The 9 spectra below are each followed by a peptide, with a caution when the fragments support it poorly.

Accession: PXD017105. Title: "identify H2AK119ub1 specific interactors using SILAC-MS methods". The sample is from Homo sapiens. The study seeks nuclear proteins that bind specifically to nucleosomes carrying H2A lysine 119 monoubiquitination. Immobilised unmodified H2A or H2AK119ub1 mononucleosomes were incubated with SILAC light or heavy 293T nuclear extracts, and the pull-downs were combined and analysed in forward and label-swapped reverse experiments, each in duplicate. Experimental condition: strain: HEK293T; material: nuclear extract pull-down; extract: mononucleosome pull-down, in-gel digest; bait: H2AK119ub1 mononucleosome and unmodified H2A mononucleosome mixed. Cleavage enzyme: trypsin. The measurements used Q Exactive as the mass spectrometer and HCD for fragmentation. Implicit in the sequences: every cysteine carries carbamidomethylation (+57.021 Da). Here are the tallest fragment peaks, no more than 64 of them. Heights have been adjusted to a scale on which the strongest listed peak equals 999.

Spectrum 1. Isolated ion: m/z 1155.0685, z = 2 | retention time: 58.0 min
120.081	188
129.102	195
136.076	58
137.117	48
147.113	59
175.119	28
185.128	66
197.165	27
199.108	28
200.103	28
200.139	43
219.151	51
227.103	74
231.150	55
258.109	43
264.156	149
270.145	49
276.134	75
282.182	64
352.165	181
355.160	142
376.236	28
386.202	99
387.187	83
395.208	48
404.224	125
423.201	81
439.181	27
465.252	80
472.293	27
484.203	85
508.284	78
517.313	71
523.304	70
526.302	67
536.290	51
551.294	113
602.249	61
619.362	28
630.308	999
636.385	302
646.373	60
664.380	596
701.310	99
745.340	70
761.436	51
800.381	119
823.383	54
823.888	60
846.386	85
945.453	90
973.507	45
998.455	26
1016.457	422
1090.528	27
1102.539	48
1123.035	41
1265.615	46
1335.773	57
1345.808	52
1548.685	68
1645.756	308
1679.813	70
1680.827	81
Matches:
1. KAGFFLPPDEYVVTDPEQEK - high, 99%
Modified residues: none
Monoisotopic mass: 2308.1263 Da
Share of listed intensity explained: 75%
Residues whose order the peaks leave open: K1-A2, G3-F4, P8-D9, P16-E19
Peak assignments: {"y1": 147.113, "y5": 630.308, "y6": 745.340, "y7": 846.386, "y8": 945.453, "y13": 1548.685, "y14": 1645.756, "y14^2": 823.383, "b2": 200.139, "b4": 404.224, "b5": 551.294, "b6": 664.380, "b7": 761.436, "b9": 973.507, "b10": 1102.539, "b11": 1265.615, "b15": 1679.813, "y1-18": 129.102, "y3-18": 386.202, "y3-17": 387.187, "b6-18": 646.373, "a4": 376.236, "a5": 523.304, "a6": 636.385, "internal PE-28": 199.108, "internal PE": 227.103, "internal EQ": 258.109, "internal AGF": 276.134, "internal GFF": 352.165, "internal PEQ": 355.160, "internal AGFF": 423.201, "internal PPDE": 439.181, "internal GFFL": 465.252, "internal PEQE": 484.203, "internal PPDEY": 602.249, "internal PPDEYV": 701.310, "imm(F)": 120.081, "imm(Y)": 136.076, "y14^2+i": 823.888, "b15+i": 1680.827}

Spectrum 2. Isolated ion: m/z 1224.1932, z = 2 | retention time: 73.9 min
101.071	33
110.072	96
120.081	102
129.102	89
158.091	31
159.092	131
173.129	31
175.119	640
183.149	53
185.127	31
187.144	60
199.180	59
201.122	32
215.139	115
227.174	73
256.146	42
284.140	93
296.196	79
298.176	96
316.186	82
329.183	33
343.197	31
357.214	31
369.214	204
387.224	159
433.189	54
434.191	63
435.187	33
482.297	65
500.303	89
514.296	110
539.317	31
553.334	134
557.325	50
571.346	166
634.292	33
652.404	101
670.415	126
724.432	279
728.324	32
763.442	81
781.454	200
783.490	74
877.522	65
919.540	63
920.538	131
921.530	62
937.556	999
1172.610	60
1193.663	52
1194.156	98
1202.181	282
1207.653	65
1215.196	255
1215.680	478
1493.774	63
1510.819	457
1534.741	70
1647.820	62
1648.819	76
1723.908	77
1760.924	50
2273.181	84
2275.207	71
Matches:
1. TLTAIAVILTNFHDGRPLPIER - high, 99%
Modified residues: none
Monoisotopic mass: 2446.3696 Da
Share of listed intensity explained: 71%
Residues whose order the peaks leave open: T1-L2, L9-D14, G15-R16, P17-L18, P19-E21
Peak assignments: {"y1": 175.119, "y4": 514.296, "y6": 724.432, "y8": 937.556, "b2": 215.139, "b3": 316.186, "b4": 387.224, "b5": 500.303, "b6": 571.346, "b7": 670.415, "b8": 783.490, "b14": 1510.819, "y1-17": 158.091, "y8-18": 919.540, "y8-17": 920.538, "y10-17": 1172.610, "y15-17": 1760.924, "b3-18": 298.176, "b4-18": 369.214, "b5-18": 482.297, "b6-18": 553.334, "b7-18": 652.404, "b14-17": 1493.774, "a2": 187.144, "precursor-18^2": 1215.196, "precursor-17^2": 1215.680, "internal AI": 185.127, "internal IL-28": 199.180, "internal IL": 227.174, "internal LTN": 329.183, "internal TAIA": 357.214, "imm(H)": 110.072, "imm(F)": 120.081}

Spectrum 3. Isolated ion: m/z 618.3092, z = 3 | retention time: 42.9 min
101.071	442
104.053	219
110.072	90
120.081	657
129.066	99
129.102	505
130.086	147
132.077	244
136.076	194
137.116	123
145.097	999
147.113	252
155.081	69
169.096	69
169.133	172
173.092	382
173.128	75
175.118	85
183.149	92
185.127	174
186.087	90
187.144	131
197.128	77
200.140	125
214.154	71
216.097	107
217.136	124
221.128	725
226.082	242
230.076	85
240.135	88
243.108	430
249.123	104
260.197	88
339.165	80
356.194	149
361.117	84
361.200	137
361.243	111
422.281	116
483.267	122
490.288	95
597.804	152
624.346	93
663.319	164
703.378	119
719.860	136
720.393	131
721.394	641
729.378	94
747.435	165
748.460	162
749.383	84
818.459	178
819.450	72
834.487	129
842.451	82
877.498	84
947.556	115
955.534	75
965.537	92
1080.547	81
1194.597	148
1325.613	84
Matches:
1. TANQLMNDFAEKETLK - high, 99%
Modified residues: none
Monoisotopic mass: 1851.9037 Da
Share of listed intensity explained: 46%
Residues whose order the peaks leave open: T1-A2, N3-Q4, A10-K12
Peak assignments: {"y1": 147.113, "y2": 260.197, "y3": 361.243, "y4": 490.288, "y7": 818.459, "y8": 965.537, "y8^2": 483.267, "y9": 1080.547, "y10": 1194.597, "y10^2": 597.804, "y11^2": 663.319, "y12^2": 719.860, "b2": 173.092, "y1-18": 129.102, "y1-17": 130.086, "b2-18": 155.081, "a2": 145.097, "internal NQL": 356.194, "internal MND": 361.117, "imm(Q)": 101.071, "imm(M)": 104.053, "imm(F)": 120.081}

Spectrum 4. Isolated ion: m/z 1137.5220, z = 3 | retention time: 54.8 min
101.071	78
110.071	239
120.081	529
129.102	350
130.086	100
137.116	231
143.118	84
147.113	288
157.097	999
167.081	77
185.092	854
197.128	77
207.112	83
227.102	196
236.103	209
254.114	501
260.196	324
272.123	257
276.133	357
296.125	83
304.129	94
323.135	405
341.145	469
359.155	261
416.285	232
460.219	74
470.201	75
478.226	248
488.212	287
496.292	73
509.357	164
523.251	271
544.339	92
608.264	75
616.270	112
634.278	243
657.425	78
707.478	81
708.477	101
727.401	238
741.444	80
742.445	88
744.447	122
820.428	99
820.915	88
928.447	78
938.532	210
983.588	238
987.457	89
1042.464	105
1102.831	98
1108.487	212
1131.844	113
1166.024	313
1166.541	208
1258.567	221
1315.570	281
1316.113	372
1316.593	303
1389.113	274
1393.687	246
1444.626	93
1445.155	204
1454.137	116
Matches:
1. SPSSFQFNWTEEDTDRTCFHGHSLQGVLK - high, 99%
Modified residues: only the fixed ones
Monoisotopic mass: 3409.5422 Da
Share of listed intensity explained: 57%
Residues whose order the peaks leave open: S1-P2, F5-Q6, F7-N8, W9-D13, T14-D15, R16-H20, G21-H22, G26-V27
Peak assignments: {"y1": 147.113, "y2": 260.196, "y4": 416.285, "y5": 544.339, "y6": 657.425, "y7": 744.447, "y9": 938.532, "y14^2": 820.428, "y16^2": 928.447, "y21^2": 1258.567, "y23^2": 1389.113, "b2": 185.092, "b3": 272.123, "b4": 359.155, "b6": 634.278, "y1-18": 129.102, "y1-17": 130.086, "y24-17^2": 1444.626, "b2-18": 167.081, "b3-18": 254.114, "b4-18": 341.145, "b5-18": 488.212, "b6-18": 616.270, "a2": 157.097, "precursor-17^3": 1131.844, "internal FQ": 276.133, "imm(Q)": 101.071, "imm(H)": 110.071, "imm(F)": 120.081}

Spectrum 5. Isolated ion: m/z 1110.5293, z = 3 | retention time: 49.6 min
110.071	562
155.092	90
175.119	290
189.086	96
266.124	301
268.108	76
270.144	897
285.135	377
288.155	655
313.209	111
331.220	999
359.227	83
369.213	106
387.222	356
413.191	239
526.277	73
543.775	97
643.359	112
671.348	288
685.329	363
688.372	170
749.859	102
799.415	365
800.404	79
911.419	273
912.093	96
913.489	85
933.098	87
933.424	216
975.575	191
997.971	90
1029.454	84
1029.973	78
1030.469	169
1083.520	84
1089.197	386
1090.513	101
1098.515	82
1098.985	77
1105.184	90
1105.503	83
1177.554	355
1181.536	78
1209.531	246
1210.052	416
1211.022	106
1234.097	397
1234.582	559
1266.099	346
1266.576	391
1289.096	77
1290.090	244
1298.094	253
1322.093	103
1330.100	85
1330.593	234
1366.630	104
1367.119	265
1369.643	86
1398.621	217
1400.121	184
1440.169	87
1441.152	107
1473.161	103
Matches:
1. TSVVFHQLGTAMPM(ox)SVEEGPECQGPVVDRR - low, 55%
2. TSVVFHQLGTAM(ox)PMSVEEGPECQGPVVDRR - very low, 35%
Peak assignments under the best match: {"y1": 175.119, "y2": 331.220, "y9^2": 543.775, "y12": 1369.643, "y12^2": 685.329, "y13^2": 749.859, "y18^2": 1029.454, "y22^2": 1209.531, "y23^2": 1266.099, "y24^2": 1330.100, "y25^2": 1398.621, "b2": 189.086, "b3": 288.155, "b4": 387.222, "b6": 671.348, "b7": 799.415, "b23^2": 1266.576, "y2-18": 313.209, "b3-18": 270.144, "b4-18": 369.213, "a4": 359.227, "precursor-64^3": 1089.197, "internal HQ": 266.124, "internal FH": 285.135, "internal FHQ": 413.191, "internal FHQL": 526.277, "imm(H)": 110.071, "y24^2+i": 1330.593}

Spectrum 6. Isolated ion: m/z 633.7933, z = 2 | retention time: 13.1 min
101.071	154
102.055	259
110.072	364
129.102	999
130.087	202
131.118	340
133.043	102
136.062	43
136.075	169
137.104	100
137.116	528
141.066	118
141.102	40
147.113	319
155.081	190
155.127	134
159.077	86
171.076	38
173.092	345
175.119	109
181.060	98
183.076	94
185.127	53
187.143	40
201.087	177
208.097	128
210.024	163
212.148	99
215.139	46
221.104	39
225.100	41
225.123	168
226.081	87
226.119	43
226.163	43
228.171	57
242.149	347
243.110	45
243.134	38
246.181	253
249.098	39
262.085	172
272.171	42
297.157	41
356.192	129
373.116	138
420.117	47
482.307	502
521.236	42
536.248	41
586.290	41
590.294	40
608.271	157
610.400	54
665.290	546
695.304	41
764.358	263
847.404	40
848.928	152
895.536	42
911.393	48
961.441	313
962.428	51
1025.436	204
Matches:
1. IQNM(ox)VGSCDVK - high, 99%
Modified residues: oxidation on M4
Monoisotopic mass: 1265.5744 Da
Share of listed intensity explained: 44%
Residues whose order the peaks leave open: I1-Q2, C8-D9
Peak assignments: {"y1": 147.113, "y2": 246.181, "y4": 521.236, "y5": 608.271, "y6": 665.290, "y7": 764.358, "y8": 911.393, "y9": 1025.436, "b2": 242.149, "b3": 356.192, "y1-18": 129.102, "y1-17": 130.087, "y2-18": 228.171, "y9-64": 961.441, "b2-17": 225.123, "internal GSCD": 420.117, "imm(Q)": 101.071, "imm(C(cam))": 133.043}

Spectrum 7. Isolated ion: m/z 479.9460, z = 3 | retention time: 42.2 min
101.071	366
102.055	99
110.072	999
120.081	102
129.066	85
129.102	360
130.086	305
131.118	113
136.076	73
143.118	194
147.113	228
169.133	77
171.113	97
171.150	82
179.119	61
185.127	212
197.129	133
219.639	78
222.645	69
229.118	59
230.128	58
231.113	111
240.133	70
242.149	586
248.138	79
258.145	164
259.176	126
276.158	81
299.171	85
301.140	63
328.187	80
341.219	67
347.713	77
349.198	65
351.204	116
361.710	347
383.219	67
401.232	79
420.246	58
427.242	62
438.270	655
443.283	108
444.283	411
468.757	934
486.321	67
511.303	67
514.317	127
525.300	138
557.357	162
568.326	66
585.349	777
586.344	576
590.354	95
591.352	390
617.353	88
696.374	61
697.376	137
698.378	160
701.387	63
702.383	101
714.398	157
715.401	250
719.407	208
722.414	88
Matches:
1. RMLLAHVDLIEK - high, 99%
Modified residues: none
Monoisotopic mass: 1436.8174 Da
Share of listed intensity explained: 44%
Residues whose order the peaks leave open: R1-L3
Peak assignments: {"y1": 147.113, "y2": 276.158, "y5": 617.353, "y7^2": 427.242, "b3": 401.232, "b4": 514.317, "b5": 585.349, "b6": 722.414, "b6^2": 361.710, "b8^2": 468.757, "b9^2": 525.300, "y1-18": 129.102, "y1-17": 130.086, "y2-18": 258.145, "b3-18": 383.219, "b5-17": 568.326, "a4": 486.321, "a5": 557.357, "internal VDL": 328.187, "imm(E)": 102.055, "imm(H)": 110.072}

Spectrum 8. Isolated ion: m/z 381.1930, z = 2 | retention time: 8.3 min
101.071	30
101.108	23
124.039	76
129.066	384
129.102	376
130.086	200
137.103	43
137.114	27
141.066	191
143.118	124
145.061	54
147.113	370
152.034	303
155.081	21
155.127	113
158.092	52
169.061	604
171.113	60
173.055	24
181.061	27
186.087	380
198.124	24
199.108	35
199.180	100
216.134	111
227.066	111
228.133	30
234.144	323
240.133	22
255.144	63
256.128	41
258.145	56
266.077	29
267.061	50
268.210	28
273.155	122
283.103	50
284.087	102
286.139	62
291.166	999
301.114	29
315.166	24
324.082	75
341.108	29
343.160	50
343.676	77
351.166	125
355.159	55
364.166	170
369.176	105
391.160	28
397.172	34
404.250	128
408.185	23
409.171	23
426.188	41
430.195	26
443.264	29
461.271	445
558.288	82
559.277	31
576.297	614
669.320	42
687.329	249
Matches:
1. GQDGIGSK - high, 99%
Modified residues: none
Monoisotopic mass: 760.3715 Da
Share of listed intensity explained: 71%
Residues whose order the peaks leave open: G1-Q2
Peak assignments: {"y1": 147.113, "y2": 234.144, "y3": 291.166, "y4": 404.250, "y5": 461.271, "y6": 576.297, "b2": 186.087, "b3": 301.114, "y1-18": 129.102, "y1-17": 130.086, "y2-18": 216.134, "y3-18": 273.155, "y5-18": 443.264, "y6-18": 558.288, "y6-17": 559.277, "y7-17": 687.329, "y7-18^2": 343.676, "b2-17": 169.061, "b3-18": 283.103, "b3-17": 284.087, "b4-17": 341.108, "a2": 158.092, "internal GI-28": 143.118, "internal GS": 145.061, "internal GI": 171.113, "internal DG": 173.055, "internal GIG": 228.133, "internal IGS-18": 240.133, "internal IGS": 258.145, "internal DGI": 286.139, "internal GIGS": 315.166, "internal DGIG": 343.160, "imm(Q)": 101.071, "imm(K)": 101.108}

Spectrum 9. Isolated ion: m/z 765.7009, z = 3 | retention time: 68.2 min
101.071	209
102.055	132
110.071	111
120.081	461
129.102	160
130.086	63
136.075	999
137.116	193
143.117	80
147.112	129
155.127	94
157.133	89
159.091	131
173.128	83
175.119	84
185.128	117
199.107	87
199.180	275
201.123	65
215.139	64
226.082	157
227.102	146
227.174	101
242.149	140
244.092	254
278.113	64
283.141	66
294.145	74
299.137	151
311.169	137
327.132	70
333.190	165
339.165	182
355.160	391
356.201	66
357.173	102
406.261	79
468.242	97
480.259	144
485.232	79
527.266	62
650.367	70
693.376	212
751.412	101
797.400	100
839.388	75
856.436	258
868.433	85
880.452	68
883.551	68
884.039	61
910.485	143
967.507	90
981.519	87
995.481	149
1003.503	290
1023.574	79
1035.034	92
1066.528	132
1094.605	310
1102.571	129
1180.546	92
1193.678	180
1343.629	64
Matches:
1. ENLQPEQIYNADETGLFWK - high, 99%
Modified residues: none
Monoisotopic mass: 2294.0855 Da
Share of listed intensity explained: 53%
Residues whose order the peaks leave open: E1-N2, P5-Q7, Y9-N10, G15-L16
Peak assignments: {"y1": 147.112, "y2": 333.190, "y3": 480.259, "y5": 650.367, "y6": 751.412, "y7": 880.452, "y8": 995.481, "y9": 1066.528, "y11": 1343.629, "b2": 244.092, "b3": 357.173, "b4": 485.232, "b7": 839.388, "y1-18": 129.102, "y1-17": 130.086, "b2-18": 226.082, "b3-18": 339.165, "a1": 102.055, "internal PE-28": 199.107, "internal PE": 227.102, "internal LQ": 242.149, "internal YN": 278.113, "internal QPE": 355.160, "internal LQPE": 468.242, "imm(Q)": 101.071, "imm(F)": 120.081, "imm(Y)": 136.075, "imm(W)": 159.091}